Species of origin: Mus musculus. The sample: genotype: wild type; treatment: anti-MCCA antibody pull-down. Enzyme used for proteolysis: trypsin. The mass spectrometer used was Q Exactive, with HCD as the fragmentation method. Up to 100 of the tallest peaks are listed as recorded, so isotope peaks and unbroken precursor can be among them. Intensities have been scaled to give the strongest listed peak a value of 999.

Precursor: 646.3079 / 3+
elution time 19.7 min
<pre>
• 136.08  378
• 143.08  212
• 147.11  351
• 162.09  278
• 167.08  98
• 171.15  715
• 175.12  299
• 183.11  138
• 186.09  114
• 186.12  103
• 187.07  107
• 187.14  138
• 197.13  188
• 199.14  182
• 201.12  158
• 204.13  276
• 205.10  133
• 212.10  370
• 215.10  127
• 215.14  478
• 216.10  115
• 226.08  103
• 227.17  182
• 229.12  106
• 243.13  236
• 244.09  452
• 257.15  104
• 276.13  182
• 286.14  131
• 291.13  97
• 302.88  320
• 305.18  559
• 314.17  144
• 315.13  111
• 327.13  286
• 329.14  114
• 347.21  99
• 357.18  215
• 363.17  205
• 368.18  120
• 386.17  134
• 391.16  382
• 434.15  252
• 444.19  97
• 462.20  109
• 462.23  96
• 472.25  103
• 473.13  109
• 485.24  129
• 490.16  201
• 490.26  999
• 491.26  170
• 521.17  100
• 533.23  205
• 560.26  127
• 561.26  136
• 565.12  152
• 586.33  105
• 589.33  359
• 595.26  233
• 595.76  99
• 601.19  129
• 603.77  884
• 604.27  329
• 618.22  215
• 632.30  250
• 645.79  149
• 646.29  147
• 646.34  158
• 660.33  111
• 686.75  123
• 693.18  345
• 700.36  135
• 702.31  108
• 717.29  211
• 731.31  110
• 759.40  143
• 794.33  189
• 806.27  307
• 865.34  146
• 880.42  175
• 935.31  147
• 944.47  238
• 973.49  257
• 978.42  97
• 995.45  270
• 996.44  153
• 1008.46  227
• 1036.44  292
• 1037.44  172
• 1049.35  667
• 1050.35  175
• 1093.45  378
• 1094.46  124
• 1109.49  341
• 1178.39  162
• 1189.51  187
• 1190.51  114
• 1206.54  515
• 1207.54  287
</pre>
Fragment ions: b2 = 143.08 | y1 = 147.11 | y2-H2O = 186.12 | y2 = 204.13 | internal DAG = 244.09 | internal AGF = 276.13 | internal AVD = 286.14 | y3 = 305.18 | internal PND = 327.13 | b4 = 357.18 | internal DAGF = 391.16 | y5-H2O = 472.25 | b6 = 485.24 | internal PNDM(diox) = 490.16 | y5 = 490.26 | y5 isotope = 491.26 | internal NDM(diox)Q = 521.17 | y6 = 589.33 | y11-NH3^2 = 595.26 | y11-NH3^2 isotope = 595.76 | y11^2 = 603.77 | y11^2 isotope = 604.27 | internal PNDM(diox)Q = 618.22 | b7 = 632.30 | y7-NH3 = 700.36 | internal PNDM(diox)QV = 717.29 | y8 = 880.42 | y9-NH3 = 978.42 | y9 = 995.45 | y9 isotope = 996.44 | y10 = 1109.49 | y11-NH3 = 1189.51 | y11-NH3 isotope = 1190.51 | y11 = 1206.54 | y11 isotope = 1207.54
Shortlist:
1. AAVDAGFVPNDM(diox)QVGQTGK [strong]
PTMs: dioxidation on M12
Monoisotopic mass: 1935.8996 Da
Precursor mass error: +1.2 ppm
Share of listed intensity explained: 44%
Bond coverage: 13 of 18
Measured neutral mass: 1935.902 Da